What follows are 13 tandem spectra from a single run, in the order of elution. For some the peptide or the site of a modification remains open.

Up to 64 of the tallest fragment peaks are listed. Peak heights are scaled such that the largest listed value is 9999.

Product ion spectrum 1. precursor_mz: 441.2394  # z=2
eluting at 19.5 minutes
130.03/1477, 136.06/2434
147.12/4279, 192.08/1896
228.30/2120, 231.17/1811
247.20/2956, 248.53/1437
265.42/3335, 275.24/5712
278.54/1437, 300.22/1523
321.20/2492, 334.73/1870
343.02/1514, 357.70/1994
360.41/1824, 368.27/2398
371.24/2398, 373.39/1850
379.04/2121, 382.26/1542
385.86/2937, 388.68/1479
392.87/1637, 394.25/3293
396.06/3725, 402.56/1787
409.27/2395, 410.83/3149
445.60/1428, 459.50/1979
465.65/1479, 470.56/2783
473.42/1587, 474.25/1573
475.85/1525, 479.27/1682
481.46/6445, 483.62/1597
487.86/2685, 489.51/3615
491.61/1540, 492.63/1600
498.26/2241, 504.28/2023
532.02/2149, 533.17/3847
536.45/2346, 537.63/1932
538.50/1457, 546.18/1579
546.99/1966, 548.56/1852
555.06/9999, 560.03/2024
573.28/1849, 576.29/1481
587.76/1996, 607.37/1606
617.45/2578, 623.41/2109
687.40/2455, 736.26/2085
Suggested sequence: YTLNDKK
Confidence: 0.90
Elemental formula: C39H64N10O13 | Mass error: -1.3 ppm | Residues the ladder does not order: Y1-T2, N4-D5
Ions assigned:
y1	147.12
b2-H2O	247.20
b2	265.42
y2	275.24
y4	504.28
b5	607.37
y5	617.45

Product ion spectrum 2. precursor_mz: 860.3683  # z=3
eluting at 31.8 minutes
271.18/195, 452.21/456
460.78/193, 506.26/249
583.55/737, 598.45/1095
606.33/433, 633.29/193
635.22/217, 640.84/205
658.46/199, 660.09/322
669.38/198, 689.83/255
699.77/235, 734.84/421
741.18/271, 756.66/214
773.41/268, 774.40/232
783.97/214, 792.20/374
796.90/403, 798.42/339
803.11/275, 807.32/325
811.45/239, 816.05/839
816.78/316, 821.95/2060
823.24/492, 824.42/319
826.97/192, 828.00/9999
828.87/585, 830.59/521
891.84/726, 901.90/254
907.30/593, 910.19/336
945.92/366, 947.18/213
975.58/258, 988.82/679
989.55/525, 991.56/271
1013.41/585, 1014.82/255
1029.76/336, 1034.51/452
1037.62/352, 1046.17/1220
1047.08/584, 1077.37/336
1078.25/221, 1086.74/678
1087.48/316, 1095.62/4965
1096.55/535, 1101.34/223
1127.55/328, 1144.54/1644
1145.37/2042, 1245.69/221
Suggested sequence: YKVDYESQSTDTQNFSSES[Phospho]KR
Confidence: 0.50
Also possible: YKVDYESQSTDTQNFS[Phospho]SESKR (prob. 0.35); YKVDYESQSTDTQNFSS[Phospho]ESKR (prob. 0.10)
Localization is not certain.
Ions assigned (top candidate):
y3-H2O	452.21
b4	506.26
y11-H3PO4^2	640.84
b5	669.38
y11^2	689.83
y13-H3PO4^2	734.84
y13^2	783.97
b6	798.42
precursor-H3PO4^3	828.00
b14^2	830.59
b8	1013.41
y8	1034.51
y17^2	1037.62
y18-H3PO4^2	1046.17
y19^2 or y9-H2O	1144.54
y9-NH3	1145.37

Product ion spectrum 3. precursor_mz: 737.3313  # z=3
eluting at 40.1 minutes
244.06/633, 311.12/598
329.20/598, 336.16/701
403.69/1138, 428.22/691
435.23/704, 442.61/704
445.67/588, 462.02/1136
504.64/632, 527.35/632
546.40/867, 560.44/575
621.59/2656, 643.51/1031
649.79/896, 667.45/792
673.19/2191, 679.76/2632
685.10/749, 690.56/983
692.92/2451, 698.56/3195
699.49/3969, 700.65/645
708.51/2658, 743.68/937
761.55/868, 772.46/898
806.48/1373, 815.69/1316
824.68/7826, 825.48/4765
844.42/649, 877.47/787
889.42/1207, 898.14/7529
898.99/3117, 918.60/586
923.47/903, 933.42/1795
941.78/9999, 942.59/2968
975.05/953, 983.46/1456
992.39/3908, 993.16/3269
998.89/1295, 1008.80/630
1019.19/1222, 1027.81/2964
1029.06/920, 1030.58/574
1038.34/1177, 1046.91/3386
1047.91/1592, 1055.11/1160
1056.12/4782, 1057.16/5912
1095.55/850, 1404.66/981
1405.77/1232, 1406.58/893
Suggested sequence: VGATSFYSTC[Carbamidomethyl]QSN[Deamidated]GKWSNSK
Confidence: 0.98
Elemental formula: C94H140N26O34S | Mass error: -1.1 ppm | Residues the ladder does not order: Y7-S8, T9-Q11, S12-N13, G14-W16, S17-K20
Ions assigned:
b4	329.20
y7^2	403.69
y4	435.23
y9^2	504.64
y12^2	699.49
y7	806.48
y14^2	824.68
y15^2	898.14
y16^2	941.78
y17^2	992.39
y18^2	1027.81
y19^2	1056.12
b13	1404.66

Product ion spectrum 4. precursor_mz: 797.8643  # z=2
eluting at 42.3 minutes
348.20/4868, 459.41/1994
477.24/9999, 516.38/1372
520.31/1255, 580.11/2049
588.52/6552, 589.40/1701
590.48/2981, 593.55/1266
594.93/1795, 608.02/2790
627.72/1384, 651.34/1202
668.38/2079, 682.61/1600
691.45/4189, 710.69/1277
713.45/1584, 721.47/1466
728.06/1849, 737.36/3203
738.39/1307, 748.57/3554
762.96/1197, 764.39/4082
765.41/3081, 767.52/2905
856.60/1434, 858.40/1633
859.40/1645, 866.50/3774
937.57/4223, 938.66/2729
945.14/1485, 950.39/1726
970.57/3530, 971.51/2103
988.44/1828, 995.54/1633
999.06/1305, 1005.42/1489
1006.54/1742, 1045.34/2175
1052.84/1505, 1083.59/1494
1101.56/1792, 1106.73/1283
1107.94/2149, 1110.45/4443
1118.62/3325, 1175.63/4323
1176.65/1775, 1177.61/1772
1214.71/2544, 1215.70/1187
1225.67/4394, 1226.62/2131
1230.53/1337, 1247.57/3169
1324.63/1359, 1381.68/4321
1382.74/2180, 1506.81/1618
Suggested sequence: VNK[Formyl]DDEEFIESNK
Confidence: 0.90
Elemental formula: C67H103N17O28 | Mass error: -1.1 ppm | Residues the ladder does not order: S11-K13
Ions assigned:
y3	348.20
y4	477.24
y5	590.48
y11^2	691.45
y6	737.36
y6 M+1	738.39
y12^2	748.57
b7	858.40
y7	866.50
b8-NH3	988.44
y8	995.54
b8	1005.42
b9-NH3	1101.56
y9	1110.45
b9	1118.62
y10	1225.67
y10 M+1	1226.62
b10-NH3	1230.53
b10	1247.57
y11	1381.68
y11 M+1	1382.74

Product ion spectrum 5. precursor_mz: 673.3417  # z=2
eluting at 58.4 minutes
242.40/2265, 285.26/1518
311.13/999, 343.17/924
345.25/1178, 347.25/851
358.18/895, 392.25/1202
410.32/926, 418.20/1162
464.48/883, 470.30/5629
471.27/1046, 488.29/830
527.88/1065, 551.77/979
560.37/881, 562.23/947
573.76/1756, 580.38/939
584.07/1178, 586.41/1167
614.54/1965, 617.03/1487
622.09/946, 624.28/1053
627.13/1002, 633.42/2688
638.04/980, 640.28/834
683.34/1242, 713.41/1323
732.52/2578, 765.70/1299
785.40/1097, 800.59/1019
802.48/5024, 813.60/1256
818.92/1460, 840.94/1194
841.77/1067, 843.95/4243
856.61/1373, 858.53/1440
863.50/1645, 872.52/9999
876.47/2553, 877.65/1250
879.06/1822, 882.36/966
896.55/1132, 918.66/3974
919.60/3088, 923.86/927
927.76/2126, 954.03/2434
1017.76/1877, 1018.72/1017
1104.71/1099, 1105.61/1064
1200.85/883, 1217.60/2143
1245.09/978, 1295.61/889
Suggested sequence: [Formyl]-GDKVWVYPPEK
Confidence: 0.65
Ions assigned:
b3-H2O	311.13
b4-H2O	410.32
y4	470.30
y4 M+1	471.27
b5	614.54
y5	633.42
b6	713.41
y6	732.52
b7-H2O	858.53
b7	876.47
b7 M+1	877.65
y7	918.66
y8	1017.76
y8 M+1	1018.72

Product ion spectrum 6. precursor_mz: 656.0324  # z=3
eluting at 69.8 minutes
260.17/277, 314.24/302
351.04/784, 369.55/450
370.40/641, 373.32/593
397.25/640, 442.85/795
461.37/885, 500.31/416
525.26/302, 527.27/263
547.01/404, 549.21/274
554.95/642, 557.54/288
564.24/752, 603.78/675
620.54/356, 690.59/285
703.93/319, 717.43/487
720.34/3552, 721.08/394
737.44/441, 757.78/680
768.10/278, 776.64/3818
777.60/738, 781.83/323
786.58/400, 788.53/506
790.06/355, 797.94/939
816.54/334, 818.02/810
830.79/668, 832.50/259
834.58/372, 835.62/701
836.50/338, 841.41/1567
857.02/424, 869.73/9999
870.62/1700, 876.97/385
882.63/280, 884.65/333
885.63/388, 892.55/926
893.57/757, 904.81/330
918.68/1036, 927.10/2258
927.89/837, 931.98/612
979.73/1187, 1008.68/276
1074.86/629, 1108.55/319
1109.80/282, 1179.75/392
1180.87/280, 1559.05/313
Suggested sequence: LNGEIQ[Deamidated]ALELPQKAEALK
Confidence: 0.40
Also possible: LNGEIQALELPQ[Deamidated]KAEALK (prob. 0.25); LN[Deamidated]GEIQALELPQKAEALK (prob. 0.15)
Localization is not certain.
Ions assigned (top candidate):
y2	260.17
y3-NH3	314.24
b4-NH3	397.25
y8^2	442.85
b5	527.27
y11^2	620.54
y13^2	720.34
y14^2	776.64
y15^2	841.41
y16^2	869.73
y8	884.65
y17^2	927.10
y9-H2O	979.73
b11	1179.75
b11 M+1	1180.87

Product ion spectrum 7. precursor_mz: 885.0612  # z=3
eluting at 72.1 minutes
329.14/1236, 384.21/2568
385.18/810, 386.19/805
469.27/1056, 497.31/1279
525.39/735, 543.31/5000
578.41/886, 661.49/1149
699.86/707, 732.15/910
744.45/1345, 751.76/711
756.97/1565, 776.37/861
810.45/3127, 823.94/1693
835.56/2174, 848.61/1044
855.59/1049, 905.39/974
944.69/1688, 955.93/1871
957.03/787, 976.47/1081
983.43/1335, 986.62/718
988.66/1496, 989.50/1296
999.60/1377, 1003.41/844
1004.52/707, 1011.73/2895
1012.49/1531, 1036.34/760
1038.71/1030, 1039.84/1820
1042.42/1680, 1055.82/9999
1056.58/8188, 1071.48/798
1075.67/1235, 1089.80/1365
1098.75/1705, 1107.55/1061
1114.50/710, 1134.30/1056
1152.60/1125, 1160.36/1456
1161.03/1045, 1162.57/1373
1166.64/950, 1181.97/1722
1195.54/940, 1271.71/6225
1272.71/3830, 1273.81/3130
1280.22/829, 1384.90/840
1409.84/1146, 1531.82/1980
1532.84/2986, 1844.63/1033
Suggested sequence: WSGQTAIC[Carbamidomethyl]DN[Deamidated]GAGYC[Carbamidomethyl]SNPGIPIGTR
Confidence: 0.55
Also possible: WSGQTAIC[Carbamidomethyl]DNGAGYC[Carbamidomethyl]SN[Deamidated]PGIPIGTR (prob. 0.25); WSGQ[Deamidated]TAIC[Carbamidomethyl]DNGAGYC[Carbamidomethyl]SNPGIPIGTR (prob. 0.05)
Localization is not certain.
Ions assigned (top candidate):
y5-H2O	525.39
y5	543.31
y14^2	732.15
b7	744.45
y8	810.45
b19^2	999.60
y10 or y19^2	1011.73
b20^2	1055.82
b10	1134.30
b22^2	1161.03

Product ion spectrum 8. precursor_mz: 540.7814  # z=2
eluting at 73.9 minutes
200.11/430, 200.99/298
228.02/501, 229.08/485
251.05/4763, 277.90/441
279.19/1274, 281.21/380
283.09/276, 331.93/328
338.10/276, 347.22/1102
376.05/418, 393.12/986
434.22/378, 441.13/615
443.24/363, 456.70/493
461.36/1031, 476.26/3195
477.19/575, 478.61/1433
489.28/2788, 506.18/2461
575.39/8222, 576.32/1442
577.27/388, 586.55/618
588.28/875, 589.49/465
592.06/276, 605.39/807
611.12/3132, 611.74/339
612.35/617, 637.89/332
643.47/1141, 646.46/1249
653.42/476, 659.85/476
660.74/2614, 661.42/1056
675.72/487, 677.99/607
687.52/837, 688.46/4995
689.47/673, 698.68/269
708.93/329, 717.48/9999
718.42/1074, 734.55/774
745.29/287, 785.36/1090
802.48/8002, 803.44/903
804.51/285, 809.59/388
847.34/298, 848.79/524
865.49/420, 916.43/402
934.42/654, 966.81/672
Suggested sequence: N[Deamidated]YNLVESLK
Confidence: 0.85
Elemental formula: C48H77N11O17 | Mass error: -1.5 ppm | Residues the ladder does not order: N1-Y2, S7-L8
Ions assigned:
a2	251.05
b2	279.19
y3	347.22
b3-NH3	376.05
b3	393.12
y4	476.26
y4 M+1	477.19
b4-NH3	489.28
b4	506.18
y5	575.39
y5 M+1	576.32
b5-NH3	588.28
b5	605.39
y6	688.46
y6 M+1	689.47
y7-NH3	785.36
y7	802.48
y7 M+1	803.44
b8-H2O	916.43
b8	934.42

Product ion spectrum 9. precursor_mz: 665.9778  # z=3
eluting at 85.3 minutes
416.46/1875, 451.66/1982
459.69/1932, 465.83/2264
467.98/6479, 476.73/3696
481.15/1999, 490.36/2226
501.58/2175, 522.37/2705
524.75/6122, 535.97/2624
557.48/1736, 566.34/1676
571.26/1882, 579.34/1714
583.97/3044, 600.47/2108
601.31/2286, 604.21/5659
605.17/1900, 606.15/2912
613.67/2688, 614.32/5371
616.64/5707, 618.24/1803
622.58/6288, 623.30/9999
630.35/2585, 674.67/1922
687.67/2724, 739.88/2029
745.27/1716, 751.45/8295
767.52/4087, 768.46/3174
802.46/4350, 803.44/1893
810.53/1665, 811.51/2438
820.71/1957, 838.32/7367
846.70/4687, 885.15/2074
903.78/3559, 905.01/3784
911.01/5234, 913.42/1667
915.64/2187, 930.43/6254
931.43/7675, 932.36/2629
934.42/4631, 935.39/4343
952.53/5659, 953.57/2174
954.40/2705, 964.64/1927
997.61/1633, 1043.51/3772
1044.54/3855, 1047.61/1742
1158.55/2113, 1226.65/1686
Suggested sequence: LPQQAN[Deamidated]DYLNSFNWER
Confidence: 0.40
Also possible: LPQQ[Deamidated]ANDYLNSFNWER (prob. 0.25); LPQ[Deamidated]QANDYLNSFNWER (prob. 0.20)
Localization is not certain.
Ions assigned (top candidate):
y3	490.36
y4	604.21
y4 M+1	605.17
b11^2	623.30
y5	751.45
y6	838.32
b8-H2O	913.42
b8	931.43
b8 M+1	932.36
y7	952.53
y7 M+1	953.57
b9	1044.54
b10	1158.55

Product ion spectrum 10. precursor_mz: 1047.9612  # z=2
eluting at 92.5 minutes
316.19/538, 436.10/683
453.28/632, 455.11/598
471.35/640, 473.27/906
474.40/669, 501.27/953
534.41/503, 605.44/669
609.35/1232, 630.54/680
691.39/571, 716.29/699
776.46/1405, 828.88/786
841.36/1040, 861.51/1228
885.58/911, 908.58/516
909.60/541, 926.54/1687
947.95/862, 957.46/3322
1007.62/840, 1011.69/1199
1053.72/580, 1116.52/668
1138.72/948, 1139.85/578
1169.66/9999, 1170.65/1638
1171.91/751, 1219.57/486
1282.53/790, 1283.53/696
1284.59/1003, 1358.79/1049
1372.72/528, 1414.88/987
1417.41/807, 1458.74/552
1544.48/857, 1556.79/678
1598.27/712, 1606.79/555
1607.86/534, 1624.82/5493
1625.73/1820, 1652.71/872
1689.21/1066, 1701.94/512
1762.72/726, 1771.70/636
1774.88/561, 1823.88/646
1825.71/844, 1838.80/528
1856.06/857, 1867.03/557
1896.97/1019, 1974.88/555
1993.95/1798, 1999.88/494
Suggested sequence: PGNSDPNMIPDGDFNSYVR
Confidence: 0.60
Ions assigned:
b5-H2O	453.28
b5	471.35
y15-H2O^2	861.51
b9-H2O	908.58
b9-NH3	909.60
b9	926.54
y8	957.46
b11	1138.72
b11 M+1	1139.85
y10	1169.66
y10 M+1	1170.65
y14-H2O	1606.79
y14	1624.82
y14 M+1	1625.73

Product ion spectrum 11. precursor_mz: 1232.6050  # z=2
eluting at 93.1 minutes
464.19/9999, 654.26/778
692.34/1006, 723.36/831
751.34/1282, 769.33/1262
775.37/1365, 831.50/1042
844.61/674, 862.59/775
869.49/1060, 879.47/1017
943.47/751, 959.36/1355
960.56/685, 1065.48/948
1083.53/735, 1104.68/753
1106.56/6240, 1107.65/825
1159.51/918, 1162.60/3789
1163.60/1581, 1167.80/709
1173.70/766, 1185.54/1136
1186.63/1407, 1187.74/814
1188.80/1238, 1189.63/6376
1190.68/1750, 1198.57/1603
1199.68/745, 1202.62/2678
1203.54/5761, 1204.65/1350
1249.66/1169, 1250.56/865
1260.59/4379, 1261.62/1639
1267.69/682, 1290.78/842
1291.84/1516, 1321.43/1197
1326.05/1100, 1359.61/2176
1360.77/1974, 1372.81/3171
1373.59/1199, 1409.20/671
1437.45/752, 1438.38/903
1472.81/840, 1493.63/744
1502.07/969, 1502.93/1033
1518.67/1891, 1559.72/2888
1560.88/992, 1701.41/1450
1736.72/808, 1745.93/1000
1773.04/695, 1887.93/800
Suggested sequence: VSN[Deamidated]GAGTMSVSLVADENPFAQGALK
Confidence: 0.75
Also possible: VSNGAGTMSVSLVADENPFAQGALK at M+1 (prob. 0.05)
Ions assigned (top candidate):
y8	831.50
b13-H2O	1186.63
b13-H2O M+1	1187.74
y11	1189.63
y11 M+1	1190.68
y12	1260.59
y12 M+1	1261.62
y13	1359.61
y13 M+1	1360.77
b15-H2O	1372.81
y14	1472.81
y15	1559.72
y15 M+1	1560.88
y17	1745.93

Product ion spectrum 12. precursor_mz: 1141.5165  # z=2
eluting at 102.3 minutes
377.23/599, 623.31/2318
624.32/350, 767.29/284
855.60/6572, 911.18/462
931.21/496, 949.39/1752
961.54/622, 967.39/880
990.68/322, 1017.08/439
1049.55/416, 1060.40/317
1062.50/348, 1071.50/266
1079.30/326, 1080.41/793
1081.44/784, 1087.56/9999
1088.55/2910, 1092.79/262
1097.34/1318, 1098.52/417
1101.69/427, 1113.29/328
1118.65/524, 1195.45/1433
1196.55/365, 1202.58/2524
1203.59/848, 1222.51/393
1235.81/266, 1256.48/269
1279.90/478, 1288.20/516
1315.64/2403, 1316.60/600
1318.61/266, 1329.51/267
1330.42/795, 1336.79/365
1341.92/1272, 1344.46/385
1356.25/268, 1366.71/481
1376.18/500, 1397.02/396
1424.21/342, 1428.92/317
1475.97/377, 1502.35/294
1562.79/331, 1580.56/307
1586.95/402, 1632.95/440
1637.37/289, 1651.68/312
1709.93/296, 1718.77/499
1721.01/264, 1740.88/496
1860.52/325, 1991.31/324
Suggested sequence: C[Pyro-carbamidomethyl]ADDQPPSILDPPDQVQFEK
Confidence: 0.35
Ions assigned:
b7	767.29
y15^2	855.60
b9-H2O	949.39
b9	967.39
b10-H2O	1062.50
b10	1080.41
y9	1087.56
y9 M+1	1088.55
b11	1195.45
b11 M+1	1196.55
y10	1202.58
y10 M+1	1203.59
y11	1315.64
y11 M+1	1316.60
y15	1709.93

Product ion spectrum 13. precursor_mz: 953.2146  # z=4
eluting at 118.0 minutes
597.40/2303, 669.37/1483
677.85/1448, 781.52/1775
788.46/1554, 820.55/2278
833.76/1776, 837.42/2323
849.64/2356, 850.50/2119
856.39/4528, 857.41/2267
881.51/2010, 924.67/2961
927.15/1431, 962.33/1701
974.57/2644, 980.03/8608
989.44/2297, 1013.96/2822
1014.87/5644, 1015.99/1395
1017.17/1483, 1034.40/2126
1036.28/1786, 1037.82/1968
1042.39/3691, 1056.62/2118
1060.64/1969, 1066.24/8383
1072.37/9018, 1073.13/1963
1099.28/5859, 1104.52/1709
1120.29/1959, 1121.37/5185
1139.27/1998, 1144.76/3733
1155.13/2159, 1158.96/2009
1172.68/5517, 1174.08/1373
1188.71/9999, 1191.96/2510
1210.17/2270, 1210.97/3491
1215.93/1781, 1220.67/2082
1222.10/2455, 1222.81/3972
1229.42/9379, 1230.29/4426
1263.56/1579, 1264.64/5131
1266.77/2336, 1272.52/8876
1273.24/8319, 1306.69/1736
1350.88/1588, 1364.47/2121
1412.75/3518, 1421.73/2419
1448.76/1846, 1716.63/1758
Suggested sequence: FATTFYQHLADSKNDNDN[Deamidated]IFLSPLSISTAFAMTK
Confidence: 0.35
Also possible: FATTFYQHLADSKNDN[Deamidated]DNIFLSPLSISTAFAMTK (prob. 0.30); FATTFYQHLADSKN[Deamidated]DNDNIFLSPLSISTAFAMTK (prob. 0.20); FATTFYQ[Deamidated]HLADSKNDNDNIFLSPLSISTAFAMTK (prob. 0.05)
Localization is not certain.
Ions assigned (top candidate):
y5	597.40
y8	856.39
y8 M+1	857.41
b27^3	1014.87
y19^2	1036.28
b18^2	1042.39
y10	1056.62
b19^2	1099.28
b31^3	1144.76
b20^2	1172.68
b21^2	1229.42
b22-H2O^2	1263.56
y12	1266.77
b22^2	1272.52
y14-H2O	1448.76
b31^2	1716.63

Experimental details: The origin of the sample is Homo sapiens. Conditions of this sample: material: blood plasma, immunodepleted of 14 abundant proteins. The digesting enzyme was trypsin. Acquired on LTQ Orbitrap Elite with CID. Fragment tolerance: 0.5 m/z.